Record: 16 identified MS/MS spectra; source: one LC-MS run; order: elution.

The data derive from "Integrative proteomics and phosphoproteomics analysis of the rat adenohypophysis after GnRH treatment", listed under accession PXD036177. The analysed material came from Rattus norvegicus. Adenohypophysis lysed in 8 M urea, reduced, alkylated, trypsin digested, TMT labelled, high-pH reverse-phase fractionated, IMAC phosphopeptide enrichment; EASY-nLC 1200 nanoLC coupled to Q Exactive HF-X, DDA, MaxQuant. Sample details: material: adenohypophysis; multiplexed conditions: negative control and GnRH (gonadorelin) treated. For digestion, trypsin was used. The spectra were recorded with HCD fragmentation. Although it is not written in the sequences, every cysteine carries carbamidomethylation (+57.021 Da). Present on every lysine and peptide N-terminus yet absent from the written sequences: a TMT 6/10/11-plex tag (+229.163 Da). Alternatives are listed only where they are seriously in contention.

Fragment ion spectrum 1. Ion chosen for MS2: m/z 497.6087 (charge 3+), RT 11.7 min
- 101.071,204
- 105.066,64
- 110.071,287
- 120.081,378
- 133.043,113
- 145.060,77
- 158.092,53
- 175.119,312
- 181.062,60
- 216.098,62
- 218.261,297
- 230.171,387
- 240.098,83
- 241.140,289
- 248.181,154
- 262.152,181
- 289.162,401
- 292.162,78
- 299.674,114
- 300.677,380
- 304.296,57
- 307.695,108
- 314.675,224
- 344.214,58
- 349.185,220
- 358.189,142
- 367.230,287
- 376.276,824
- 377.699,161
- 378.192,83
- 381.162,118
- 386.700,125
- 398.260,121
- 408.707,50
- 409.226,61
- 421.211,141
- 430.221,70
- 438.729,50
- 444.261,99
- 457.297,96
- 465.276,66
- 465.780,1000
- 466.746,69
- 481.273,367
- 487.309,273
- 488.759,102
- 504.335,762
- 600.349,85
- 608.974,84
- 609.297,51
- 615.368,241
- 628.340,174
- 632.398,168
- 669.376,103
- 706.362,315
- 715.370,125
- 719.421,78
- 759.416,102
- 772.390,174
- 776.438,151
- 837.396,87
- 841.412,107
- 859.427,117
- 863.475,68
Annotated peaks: [(376.276, "y1 +K"), (504.335, "y2 +Q"), (632.398, "y3 +Q"), (719.421, "y4 +S"), (776.438, "y5 +G"), (863.475, "y6 +S"), (367.230, "b1 +H"), (481.273, "b2 +N"), (241.140, "b2²⁺"), (628.340, "b3 +F"), (314.675, "b3²⁺"), (715.370, "b4 +S"), (358.189, "b4²⁺"), (772.390, "b5 +G"), (386.700, "b5²⁺"), (859.427, "b6 +S"), (430.221, "b6²⁺"), (487.309, "y2-NH3"), (615.368, "y3-NH3"), (759.416, "y5-NH3"), (349.185, "b4-H2O²⁺"), (377.699, "b5-H2O²⁺"), (378.192, "b5-NH3²⁺"), (841.412, "b6-H2O"), (421.211, "b6-H2O²⁺"), (600.349, "a3"), (145.060, "internal-SG"), (216.098, "internal-SQ"), (101.071, "immonium Q"), (110.071, "immonium H"), (120.081, "immonium F"), (230.171, "whole tag")]
Peptide call: HNFSGSQQK (almost certain, 99%)
PTMs: only the fixed ones; Precursor mass error: -0.0 ppm; Intensity explained: 58%; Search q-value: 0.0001

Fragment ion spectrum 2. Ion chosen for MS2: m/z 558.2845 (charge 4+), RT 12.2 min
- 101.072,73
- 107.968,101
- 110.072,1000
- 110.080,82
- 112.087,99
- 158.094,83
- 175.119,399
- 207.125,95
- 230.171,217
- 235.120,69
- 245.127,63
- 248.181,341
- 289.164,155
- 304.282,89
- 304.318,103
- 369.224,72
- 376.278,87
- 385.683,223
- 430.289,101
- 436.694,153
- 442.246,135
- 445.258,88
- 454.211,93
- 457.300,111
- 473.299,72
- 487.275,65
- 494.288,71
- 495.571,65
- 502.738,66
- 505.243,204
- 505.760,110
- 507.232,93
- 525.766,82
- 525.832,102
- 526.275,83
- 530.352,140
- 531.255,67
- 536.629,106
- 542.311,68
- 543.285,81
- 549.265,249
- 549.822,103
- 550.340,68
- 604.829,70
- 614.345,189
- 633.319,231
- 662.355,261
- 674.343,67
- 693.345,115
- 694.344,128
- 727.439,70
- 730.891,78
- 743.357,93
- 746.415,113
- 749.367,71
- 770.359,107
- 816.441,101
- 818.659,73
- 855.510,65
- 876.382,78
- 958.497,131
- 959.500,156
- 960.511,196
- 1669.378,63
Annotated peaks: [(175.119, "y1 +R"), (505.243, "y5"), (770.359, "y7 +HQ"), (385.683, "y7²⁺"), (454.211, "y8²⁺ +H"), (502.738, "y9²⁺ +P"), (495.571, "y13³⁺"), (746.415, "b5"), (442.246, "b6²⁺ +H"), (662.355, "b10²⁺"), (730.891, "b11²⁺ +H"), (158.094, "y1-NH3"), (487.275, "b3-H2O"), (604.829, "b9-H2O²⁺"), (101.072, "immonium Q"), (110.072, "immonium H"), (112.087, "immonium R-NH3"), (230.171, "whole tag")]
Peptide call: SSTQLHELTPHHQSGGER (highly likely, 90%)
PTMs: only the fixed ones; Precursor mass error: -0.0 ppm; Intensity explained: 40%; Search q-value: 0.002

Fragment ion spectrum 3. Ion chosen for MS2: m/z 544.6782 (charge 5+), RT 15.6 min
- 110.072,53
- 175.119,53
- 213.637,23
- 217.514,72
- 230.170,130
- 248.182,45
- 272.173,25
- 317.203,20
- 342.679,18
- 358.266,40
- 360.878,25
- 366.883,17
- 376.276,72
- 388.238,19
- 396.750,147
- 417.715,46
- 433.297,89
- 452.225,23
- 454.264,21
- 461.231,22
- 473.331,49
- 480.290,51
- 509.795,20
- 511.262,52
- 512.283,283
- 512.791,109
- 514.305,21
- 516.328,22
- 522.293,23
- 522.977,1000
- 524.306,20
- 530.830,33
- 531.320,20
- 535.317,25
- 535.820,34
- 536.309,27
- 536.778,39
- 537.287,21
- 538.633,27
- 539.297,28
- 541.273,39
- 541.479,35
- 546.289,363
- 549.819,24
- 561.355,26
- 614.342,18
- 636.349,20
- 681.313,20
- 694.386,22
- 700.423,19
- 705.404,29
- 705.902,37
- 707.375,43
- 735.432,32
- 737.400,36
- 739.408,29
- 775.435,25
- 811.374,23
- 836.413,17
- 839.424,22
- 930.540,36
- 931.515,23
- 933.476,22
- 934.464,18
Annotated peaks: [(376.276, "y1 +K"), (707.375, "y4 +GCN"), (836.413, "y5 +E"), (681.313, "y9²⁺"), (811.374, "y11²⁺ +PY"), (317.203, "b1 +S"), (454.264, "b2 +H"), (549.819, "b6²⁺"), (366.883, "b6³⁺"), (358.266, "y1-H2O"), (933.476, "b12-H2O²⁺"), (541.273, "p-NH3⁵⁺"), (110.072, "immonium H"), (230.170, "whole tag")]
Peptide call: SHTGEKPYVCEHEGCNK (highly likely, 90%)
PTMs: only the fixed ones; Precursor mass error: +3.1 ppm; Intensity explained: 14%; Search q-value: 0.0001

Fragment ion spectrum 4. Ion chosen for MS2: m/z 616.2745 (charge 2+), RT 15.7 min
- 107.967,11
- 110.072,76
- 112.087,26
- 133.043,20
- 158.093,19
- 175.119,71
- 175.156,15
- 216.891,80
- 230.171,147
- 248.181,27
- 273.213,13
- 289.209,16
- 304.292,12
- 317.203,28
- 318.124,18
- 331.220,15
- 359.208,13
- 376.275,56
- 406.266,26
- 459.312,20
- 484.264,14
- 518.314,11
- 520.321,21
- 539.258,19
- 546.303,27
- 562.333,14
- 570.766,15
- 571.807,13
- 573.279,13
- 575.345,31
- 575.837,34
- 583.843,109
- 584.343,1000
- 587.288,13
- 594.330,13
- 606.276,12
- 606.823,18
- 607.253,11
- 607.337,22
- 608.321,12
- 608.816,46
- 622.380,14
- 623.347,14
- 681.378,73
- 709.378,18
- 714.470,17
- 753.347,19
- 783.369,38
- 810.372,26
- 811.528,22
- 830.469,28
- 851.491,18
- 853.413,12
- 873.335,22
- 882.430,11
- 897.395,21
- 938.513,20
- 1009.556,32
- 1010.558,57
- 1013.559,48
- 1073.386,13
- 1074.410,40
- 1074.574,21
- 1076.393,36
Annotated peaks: [(175.119, "y1 +R"), (873.335, "y7"), (359.208, "b1 +E"), (606.276, "b3 +CS"), (753.347, "b4 +F"), (810.372, "b5 +G"), (897.395, "b6 +S"), (158.093, "y1-NH3"), (318.124, "y2-NH3"), (331.220, "a1"), (112.087, "immonium R-NH3"), (133.043, "immonium C(cam)"), (230.171, "whole tag")]
Peptide call: ECSFGSCR (highly likely, 90%)
PTMs: only the fixed ones; Precursor mass error: +1.6 ppm; Intensity explained: 15%; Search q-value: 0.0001

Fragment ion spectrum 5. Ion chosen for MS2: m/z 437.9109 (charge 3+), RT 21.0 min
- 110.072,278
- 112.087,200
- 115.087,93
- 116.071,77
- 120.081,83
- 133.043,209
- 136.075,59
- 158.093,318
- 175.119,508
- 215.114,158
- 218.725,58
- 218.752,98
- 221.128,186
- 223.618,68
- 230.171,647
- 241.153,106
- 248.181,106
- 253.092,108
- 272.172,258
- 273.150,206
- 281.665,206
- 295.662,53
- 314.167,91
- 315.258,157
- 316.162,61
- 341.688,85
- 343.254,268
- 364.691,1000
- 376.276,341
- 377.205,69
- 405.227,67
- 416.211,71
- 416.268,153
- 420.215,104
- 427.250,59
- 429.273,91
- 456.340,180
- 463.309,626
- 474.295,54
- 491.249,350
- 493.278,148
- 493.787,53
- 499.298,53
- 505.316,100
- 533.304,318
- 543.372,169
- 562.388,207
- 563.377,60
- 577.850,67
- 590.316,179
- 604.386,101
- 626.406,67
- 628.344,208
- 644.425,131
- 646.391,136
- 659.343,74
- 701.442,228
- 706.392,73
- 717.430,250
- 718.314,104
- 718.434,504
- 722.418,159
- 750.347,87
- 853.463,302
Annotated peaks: [(376.276, "y1 +K"), (463.309, "y2 +S"), (377.205, "b1 +M(+15.99)"), (491.249, "b2 +N"), (590.316, "b3 +V"), (750.347, "b4 +C"), (427.250, "b2-CH4SO"), (133.043, "immonium C(cam)"), (230.171, "whole tag")]
Peptide call: M(+15.99)NVCVSK (almost certain, 99%)
PTMs: oxidation on M1; Precursor mass error: +1.3 ppm; Intensity explained: 22%; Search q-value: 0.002

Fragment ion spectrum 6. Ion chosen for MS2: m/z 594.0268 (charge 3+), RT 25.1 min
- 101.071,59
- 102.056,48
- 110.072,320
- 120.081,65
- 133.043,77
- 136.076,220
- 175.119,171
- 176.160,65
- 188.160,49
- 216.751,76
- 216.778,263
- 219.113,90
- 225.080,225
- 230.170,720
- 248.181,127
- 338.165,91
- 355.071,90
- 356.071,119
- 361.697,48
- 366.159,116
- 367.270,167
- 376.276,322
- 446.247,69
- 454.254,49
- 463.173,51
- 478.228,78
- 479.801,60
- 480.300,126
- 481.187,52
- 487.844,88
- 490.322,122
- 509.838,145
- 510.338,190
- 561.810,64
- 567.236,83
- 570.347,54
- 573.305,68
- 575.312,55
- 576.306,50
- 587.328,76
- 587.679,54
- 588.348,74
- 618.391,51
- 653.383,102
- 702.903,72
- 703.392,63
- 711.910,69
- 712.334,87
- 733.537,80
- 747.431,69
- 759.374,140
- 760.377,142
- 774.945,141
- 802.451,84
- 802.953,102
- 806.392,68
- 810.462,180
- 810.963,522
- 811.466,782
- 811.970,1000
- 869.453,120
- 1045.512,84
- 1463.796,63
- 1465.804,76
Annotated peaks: [(376.276, "y1 +K"), (733.537, "y2 +K"), (367.270, "y2²⁺"), (487.844, "y4²⁺ +QI"), (711.910, "y8²⁺"), (747.431, "y9²⁺ +A"), (576.306, "b4"), (806.392, "b6 +TE"), (702.903, "b9²⁺ +QIK"), (588.348, "p-NH3³⁺"), (101.071, "immonium Q"), (102.056, "immonium E"), (230.170, "whole tag")]
Peptide call: GAMSTEQIKK (highly likely, 90%)
PTMs: only the fixed ones; Precursor mass error: +3.0 ppm; Intensity explained: 20%; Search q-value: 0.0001

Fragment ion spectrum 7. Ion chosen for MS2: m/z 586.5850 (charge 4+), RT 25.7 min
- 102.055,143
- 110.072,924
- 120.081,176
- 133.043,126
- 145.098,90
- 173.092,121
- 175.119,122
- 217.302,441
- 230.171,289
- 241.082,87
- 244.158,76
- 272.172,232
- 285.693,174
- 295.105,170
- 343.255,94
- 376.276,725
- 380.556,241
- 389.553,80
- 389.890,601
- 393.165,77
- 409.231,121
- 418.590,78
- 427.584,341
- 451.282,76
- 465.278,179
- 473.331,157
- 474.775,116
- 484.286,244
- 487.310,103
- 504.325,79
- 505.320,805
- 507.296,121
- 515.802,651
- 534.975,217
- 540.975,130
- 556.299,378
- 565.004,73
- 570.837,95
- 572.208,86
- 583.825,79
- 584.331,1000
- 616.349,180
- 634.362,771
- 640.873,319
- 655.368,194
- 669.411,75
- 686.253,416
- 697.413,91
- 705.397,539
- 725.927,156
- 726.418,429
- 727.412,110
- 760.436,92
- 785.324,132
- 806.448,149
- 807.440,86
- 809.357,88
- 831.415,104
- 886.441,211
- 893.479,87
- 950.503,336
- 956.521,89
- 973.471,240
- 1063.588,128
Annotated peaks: [(376.276, "y1 +K"), (505.320, "y2 +E"), (634.362, "y3 +E"), (705.397, "y4 +A"), (806.448, "y5 +T"), (893.479, "y6 +S"), (950.503, "y7 +G"), (1063.588, "y8 +L"), (451.282, "b4²⁺"), (515.802, "b5²⁺ +E"), (584.331, "b6²⁺ +H"), (389.890, "b6³⁺"), (640.873, "b7²⁺ +L"), (427.584, "b7³⁺"), (697.413, "b8²⁺ +L"), (465.278, "b8³⁺"), (725.927, "b9²⁺ +G"), (484.286, "b9³⁺"), (487.310, "y2-H2O"), (244.158, "y2-H2O²⁺"), (616.349, "y3-H2O"), (760.436, "b10-H2O²⁺"), (145.098, "internal-TA-CO"), (173.092, "internal-TA"), (102.055, "immonium E"), (110.072, "immonium H"), (230.171, "whole tag")]
Peptide call: EANKEHLLGSTAEEK (almost certain, 99%)
PTMs: only the fixed ones; Precursor mass error: +2.5 ppm; Intensity explained: 61%; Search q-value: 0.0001

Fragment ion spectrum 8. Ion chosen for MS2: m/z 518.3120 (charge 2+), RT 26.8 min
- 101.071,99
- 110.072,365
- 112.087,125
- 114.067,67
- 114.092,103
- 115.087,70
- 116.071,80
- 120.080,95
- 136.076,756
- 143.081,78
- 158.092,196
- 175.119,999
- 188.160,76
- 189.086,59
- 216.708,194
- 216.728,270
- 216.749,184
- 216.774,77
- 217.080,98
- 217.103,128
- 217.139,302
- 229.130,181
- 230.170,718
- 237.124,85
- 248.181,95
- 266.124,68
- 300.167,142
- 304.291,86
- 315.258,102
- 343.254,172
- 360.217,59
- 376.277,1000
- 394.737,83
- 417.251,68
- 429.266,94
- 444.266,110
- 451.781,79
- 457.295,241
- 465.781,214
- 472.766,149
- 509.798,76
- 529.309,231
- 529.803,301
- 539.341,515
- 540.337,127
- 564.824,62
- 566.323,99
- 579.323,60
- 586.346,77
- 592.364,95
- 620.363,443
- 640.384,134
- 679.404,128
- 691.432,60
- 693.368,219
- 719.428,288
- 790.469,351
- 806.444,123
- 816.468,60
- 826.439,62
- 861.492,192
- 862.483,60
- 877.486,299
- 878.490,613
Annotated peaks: [(175.119, "y1 +R"), (579.323, "y5"), (693.368, "y6 +N"), (343.254, "b1 +L"), (457.295, "b2 +N"), (620.363, "b3 +Y"), (719.428, "b4 +V"), (790.469, "b5 +A"), (861.492, "b6 +A"), (158.092, "y1-NH3"), (229.130, "y2-NH3"), (300.167, "y3-NH3"), (315.258, "a1"), (592.364, "a3"), (691.432, "a4"), (509.798, "p-NH3²⁺"), (112.087, "immonium R-NH3"), (136.076, "immonium Y"), (230.170, "whole tag")]
Peptide call: LNYVAAR (highly likely, 95%)
PTMs: only the fixed ones; Precursor mass error: +1.8 ppm; Intensity explained: 42%; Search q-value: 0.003

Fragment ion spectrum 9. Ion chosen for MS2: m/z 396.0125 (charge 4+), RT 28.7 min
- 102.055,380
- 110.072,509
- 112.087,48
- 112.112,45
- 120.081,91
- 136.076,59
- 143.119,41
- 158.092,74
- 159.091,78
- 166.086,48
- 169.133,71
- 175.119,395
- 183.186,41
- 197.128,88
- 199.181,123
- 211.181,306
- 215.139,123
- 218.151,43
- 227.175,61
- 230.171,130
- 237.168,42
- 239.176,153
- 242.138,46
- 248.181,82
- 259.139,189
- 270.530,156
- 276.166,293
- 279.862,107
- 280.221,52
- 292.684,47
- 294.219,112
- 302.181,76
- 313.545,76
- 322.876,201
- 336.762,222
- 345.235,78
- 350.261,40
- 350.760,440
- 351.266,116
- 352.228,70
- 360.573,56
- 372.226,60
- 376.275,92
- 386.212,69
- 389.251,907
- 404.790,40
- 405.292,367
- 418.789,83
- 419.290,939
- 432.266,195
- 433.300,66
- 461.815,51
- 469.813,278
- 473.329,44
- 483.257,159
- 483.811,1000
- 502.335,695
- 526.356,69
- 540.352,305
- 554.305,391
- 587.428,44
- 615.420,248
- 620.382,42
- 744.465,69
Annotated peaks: [(175.119, "y1 +R"), (276.166, "y2 +T"), (389.251, "y3 +I"), (502.335, "y4 +I"), (615.420, "y5 +L"), (744.465, "y6 +E"), (587.428, "b1 +K"), (294.219, "b1²⁺"), (350.760, "b2²⁺ +L"), (419.290, "b3²⁺ +H"), (279.862, "b3³⁺"), (483.811, "b4²⁺ +E"), (322.876, "b4³⁺"), (540.352, "b5²⁺ +L"), (360.573, "b5³⁺"), (158.092, "y1-NH3"), (259.139, "y2-NH3"), (372.226, "y3-NH3"), (197.128, "internal-IT-H2O"), (199.181, "internal-LI-CO"), (215.139, "internal-IT"), (227.175, "internal-LI"), (102.055, "immonium E"), (110.072, "immonium H"), (112.087, "immonium R-NH3"), (230.171, "whole tag")]
Peptide call: KLHELIITR (almost certain, 99%)
PTMs: only the fixed ones; Precursor mass error: +1.9 ppm; Intensity explained: 65%; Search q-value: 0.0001

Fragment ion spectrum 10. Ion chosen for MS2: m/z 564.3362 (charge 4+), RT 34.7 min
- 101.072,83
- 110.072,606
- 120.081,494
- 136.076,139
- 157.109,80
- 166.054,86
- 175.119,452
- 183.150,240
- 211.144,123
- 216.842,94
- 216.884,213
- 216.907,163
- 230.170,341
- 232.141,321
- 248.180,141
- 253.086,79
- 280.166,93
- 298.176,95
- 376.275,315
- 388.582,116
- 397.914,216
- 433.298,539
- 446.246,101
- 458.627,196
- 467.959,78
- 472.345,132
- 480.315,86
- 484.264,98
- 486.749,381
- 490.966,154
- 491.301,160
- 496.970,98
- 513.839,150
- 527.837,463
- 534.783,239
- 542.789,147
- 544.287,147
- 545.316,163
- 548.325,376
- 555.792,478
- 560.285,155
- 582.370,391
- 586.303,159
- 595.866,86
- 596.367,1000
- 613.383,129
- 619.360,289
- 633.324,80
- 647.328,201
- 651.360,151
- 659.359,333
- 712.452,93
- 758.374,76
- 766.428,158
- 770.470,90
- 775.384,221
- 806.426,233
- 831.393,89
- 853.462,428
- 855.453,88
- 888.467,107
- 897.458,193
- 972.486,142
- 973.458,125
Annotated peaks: [(376.275, "y1 +K"), (433.298, "y2 +G"), (548.325, "y3 +D"), (619.360, "y4 +A"), (766.428, "y5 +F"), (853.462, "y6 +S"), (527.837, "b6²⁺"), (596.367, "b7²⁺ +H"), (397.914, "b7³⁺"), (467.959, "b9³⁺ +PL"), (496.970, "b10³⁺ +S"), (280.166, "internal-PLS-H2O"), (298.176, "internal-PLS"), (110.072, "immonium H"), (120.081, "immonium F"), (230.170, "whole tag")]
Peptide call: IEKPGAHPLSFADGK (almost certain, 99%)
PTMs: only the fixed ones; Precursor mass error: +3.0 ppm; Intensity explained: 41%; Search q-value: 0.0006

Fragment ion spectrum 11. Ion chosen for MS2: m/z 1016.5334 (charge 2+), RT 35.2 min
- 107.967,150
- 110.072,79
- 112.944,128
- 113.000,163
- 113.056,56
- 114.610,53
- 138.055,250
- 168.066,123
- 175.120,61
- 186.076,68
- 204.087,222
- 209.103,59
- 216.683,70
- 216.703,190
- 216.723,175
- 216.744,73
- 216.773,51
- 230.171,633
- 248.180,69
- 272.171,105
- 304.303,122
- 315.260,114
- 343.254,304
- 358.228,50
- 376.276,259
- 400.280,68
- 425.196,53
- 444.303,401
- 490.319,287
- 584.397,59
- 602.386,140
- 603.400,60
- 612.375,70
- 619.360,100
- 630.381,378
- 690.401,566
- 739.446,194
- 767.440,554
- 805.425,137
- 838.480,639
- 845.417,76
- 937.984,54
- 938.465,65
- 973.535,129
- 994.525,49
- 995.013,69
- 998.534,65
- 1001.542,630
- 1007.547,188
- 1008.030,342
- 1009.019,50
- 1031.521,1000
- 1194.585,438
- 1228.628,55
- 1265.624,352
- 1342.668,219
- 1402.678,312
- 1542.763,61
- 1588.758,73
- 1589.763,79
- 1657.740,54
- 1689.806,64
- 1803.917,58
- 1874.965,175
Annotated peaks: [(376.276, "y1 +K"), (490.319, "y2 +N"), (619.360, "y3 +E"), (690.401, "y4 +A"), (805.425, "y5 +D"), (1031.521, "y7 +PE"), (1194.585, "y8 +Y"), (1265.624, "y9 +A"), (1402.678, "y10 +H"), (1588.758, "y11 +W"), (1689.806, "y12 +T"), (343.254, "b1 +L"), (444.303, "b2 +T"), (630.381, "b3 +W"), (767.440, "b4 +H"), (838.480, "b5 +A"), (1001.542, "b6 +Y"), (1342.668, "b9 +PED"), (612.375, "b3-H2O"), (315.260, "a1"), (602.386, "a3"), (739.446, "a4"), (209.103, "internal-HA"), (425.196, "internal-TWH"), (110.072, "immonium H"), (230.171, "whole tag"), (1589.763, "y11 M+1")]
Peptide call: LTWHAYPEDAENK (almost certain, 99%)
PTMs: only the fixed ones; Precursor mass error: +2.7 ppm; Intensity explained: 68%; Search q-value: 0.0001

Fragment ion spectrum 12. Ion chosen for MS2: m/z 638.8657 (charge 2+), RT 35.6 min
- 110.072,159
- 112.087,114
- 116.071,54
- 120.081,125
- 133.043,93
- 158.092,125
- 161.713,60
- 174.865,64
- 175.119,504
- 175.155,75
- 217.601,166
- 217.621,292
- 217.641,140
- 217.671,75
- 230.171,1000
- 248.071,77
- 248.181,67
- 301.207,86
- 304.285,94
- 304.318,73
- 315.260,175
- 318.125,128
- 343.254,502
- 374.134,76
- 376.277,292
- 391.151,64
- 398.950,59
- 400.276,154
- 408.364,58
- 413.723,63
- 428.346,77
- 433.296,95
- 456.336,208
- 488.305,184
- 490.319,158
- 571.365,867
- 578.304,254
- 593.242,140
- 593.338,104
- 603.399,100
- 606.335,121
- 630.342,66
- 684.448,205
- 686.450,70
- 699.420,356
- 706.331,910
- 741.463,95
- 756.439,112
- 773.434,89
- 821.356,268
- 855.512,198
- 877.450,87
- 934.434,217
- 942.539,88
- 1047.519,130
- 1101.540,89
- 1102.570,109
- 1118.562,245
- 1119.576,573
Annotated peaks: [(175.119, "y1 +R"), (578.304, "y4 +FQQ"), (877.450, "y7 +LAD"), (301.207, "b1 +A"), (400.276, "b2 +V"), (699.420, "b5 +LAD"), (158.092, "y1-NH3"), (630.342, "p-NH3²⁺"), (112.087, "immonium R-NH3"), (120.081, "immonium F"), (230.171, "whole tag")]
Peptide call: AVLADFQQR (highly likely, 90%)
PTMs: only the fixed ones; Precursor mass error: +2.4 ppm; Intensity explained: 26%; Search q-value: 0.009

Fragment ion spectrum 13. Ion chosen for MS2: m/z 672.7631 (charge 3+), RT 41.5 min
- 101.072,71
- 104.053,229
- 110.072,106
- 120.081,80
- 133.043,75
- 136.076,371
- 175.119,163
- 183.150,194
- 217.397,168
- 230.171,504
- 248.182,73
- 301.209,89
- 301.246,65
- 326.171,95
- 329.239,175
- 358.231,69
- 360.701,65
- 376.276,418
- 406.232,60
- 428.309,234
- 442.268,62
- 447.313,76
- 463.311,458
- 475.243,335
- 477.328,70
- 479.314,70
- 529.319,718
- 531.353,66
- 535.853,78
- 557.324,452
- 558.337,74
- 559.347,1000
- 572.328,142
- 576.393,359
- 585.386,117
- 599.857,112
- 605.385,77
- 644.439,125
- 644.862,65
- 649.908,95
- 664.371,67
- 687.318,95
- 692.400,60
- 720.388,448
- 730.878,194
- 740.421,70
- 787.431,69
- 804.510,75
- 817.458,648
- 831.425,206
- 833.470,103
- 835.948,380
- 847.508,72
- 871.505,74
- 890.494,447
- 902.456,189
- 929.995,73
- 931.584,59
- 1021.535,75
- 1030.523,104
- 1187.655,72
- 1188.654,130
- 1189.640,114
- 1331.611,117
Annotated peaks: [(376.276, "y1 +K"), (477.328, "y2 +T"), (605.385, "y3 +Q"), (847.508, "y5 +EL"), (479.314, "b4²⁺"), (535.853, "b5²⁺ +I"), (585.386, "b6²⁺ +V"), (649.908, "b7²⁺ +E"), (101.072, "immonium Q"), (230.171, "whole tag")]
Peptide call: LKEQIVELQTK (highly likely, 90%)
PTMs: only the fixed ones; Precursor mass error: +3.7 ppm; Intensity explained: 13%; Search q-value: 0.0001

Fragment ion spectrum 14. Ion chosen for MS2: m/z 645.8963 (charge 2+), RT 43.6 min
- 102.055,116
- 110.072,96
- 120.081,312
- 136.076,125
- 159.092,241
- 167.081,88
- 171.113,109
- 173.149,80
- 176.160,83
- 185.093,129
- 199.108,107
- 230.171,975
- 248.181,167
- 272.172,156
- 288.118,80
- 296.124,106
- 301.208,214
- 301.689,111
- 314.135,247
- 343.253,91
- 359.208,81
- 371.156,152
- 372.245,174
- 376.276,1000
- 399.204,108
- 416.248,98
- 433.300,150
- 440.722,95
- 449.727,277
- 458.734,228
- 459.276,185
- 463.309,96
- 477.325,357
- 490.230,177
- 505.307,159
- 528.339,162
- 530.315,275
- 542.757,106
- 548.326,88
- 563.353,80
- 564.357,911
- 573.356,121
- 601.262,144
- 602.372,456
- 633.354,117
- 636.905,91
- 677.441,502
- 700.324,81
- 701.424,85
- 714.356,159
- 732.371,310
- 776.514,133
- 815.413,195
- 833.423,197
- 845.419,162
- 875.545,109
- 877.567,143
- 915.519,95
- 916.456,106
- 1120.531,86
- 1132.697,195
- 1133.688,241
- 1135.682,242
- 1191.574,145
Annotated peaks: [(376.276, "y1 +K"), (875.545, "y6"), (416.248, "b1 +W"), (701.424, "b4 +TAI"), (915.519, "b6 +VD"), (573.356, "y3-NH3"), (159.092, "immonium W"), (230.171, "whole tag")]
Peptide call: WTAIVDK (highly likely, 90%)
PTMs: only the fixed ones; Precursor mass error: +2.4 ppm; Intensity explained: 21%; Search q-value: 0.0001

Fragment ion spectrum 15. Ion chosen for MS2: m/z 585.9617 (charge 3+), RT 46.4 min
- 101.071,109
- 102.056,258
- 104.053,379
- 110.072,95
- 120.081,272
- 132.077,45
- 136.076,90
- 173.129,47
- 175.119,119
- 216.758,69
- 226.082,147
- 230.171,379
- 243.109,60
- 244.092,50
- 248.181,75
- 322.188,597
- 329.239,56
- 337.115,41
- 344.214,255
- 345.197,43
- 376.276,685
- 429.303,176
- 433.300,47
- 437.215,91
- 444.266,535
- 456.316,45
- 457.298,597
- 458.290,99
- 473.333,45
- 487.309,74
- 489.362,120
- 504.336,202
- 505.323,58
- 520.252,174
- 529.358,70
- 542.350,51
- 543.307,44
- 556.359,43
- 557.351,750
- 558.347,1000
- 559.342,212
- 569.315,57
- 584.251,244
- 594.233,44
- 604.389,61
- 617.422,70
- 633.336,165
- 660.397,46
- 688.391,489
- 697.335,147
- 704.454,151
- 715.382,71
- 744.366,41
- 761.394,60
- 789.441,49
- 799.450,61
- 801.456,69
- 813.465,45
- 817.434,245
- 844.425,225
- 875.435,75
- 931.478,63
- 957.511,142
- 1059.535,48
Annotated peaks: [(175.119, "y1 +R"), (322.188, "y2 +F"), (437.215, "y3 +D"), (584.251, "y4 +M(+15.99)"), (697.335, "y5 +I"), (329.239, "b1 +V"), (444.266, "b2 +D"), (557.351, "b3 +I"), (688.391, "b4 +M"), (817.434, "b5 +E"), (931.478, "b6 +N"), (1059.535, "b7 +Q"), (520.252, "y4-CH4SO"), (633.336, "y5-CH4SO"), (761.394, "y6-CH4SO"), (875.435, "y7-CH4SO"), (529.358, "a3"), (660.397, "a4"), (789.441, "a5"), (101.071, "immonium Q"), (102.056, "immonium E"), (104.053, "immonium M"), (120.081, "immonium F"), (230.171, "whole tag")]
Peptide call: VDIMENQIM(+15.99)DFR (almost certain, 99%)
PTMs: oxidation on M9; Precursor mass error: +5.6 ppm; Intensity explained: 49%; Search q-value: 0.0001

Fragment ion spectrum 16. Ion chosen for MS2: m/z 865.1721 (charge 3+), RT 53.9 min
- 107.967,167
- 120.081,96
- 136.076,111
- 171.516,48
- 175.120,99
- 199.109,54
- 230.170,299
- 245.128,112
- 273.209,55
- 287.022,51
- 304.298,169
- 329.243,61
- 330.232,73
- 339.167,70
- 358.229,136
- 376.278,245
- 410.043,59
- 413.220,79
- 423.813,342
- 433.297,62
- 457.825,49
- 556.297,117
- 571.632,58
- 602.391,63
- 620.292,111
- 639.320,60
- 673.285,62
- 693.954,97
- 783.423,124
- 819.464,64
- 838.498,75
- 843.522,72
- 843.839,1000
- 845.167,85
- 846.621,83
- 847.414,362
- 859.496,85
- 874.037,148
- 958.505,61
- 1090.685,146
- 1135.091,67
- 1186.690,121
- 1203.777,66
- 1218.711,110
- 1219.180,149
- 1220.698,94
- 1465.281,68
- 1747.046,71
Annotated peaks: [(376.278, "y1 +K"), (846.621, "y3 +LK"), (423.813, "y3²⁺"), (1090.685, "y5 +ED"), (1203.777, "y6 +I"), (602.391, "y6²⁺"), (1747.046, "y11"), (874.037, "y11²⁺"), (358.229, "b1 +Q"), (620.292, "b3 +M(+15.99)D"), (847.414, "b5 +QV"), (556.297, "b3-CH4SO"), (783.423, "b5-CH4SO"), (330.232, "a1"), (843.839, "p-CH4SO³⁺"), (859.496, "p-NH3³⁺"), (120.081, "immonium F"), (230.170, "whole tag")]
Peptide call: QM(+15.99)DQVPFVSLIEDLKK (highly likely, 90%)
PTMs: oxidation on M2; Precursor mass error: +5.4 ppm; Intensity explained: 59%; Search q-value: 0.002